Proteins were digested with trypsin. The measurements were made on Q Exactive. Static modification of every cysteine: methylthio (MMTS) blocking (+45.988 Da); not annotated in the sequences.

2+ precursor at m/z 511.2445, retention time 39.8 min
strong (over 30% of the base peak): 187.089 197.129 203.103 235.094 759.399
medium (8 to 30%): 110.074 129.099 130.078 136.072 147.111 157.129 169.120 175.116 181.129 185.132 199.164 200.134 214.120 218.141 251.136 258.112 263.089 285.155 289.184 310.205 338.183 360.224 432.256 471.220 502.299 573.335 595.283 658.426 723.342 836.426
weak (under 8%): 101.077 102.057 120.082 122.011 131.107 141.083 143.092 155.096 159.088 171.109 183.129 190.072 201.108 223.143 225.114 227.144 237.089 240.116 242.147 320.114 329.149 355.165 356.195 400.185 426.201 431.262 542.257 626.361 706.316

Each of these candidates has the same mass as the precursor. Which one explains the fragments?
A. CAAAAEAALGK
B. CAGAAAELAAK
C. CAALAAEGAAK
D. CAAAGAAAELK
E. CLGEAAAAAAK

E
Matched b and y ions stand at 1 for A, 2 for B, 2 for C, 1 for D and 8 for E.

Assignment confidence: almost certain
Identified fragments:
122.011: a1
147.111: y1
214.120: internal AAA
235.094: a2
263.089: b2
285.155: internal AAAA
289.184: y3
360.224: y4
431.262: y5
502.299: y6
573.335: y7
759.399: y9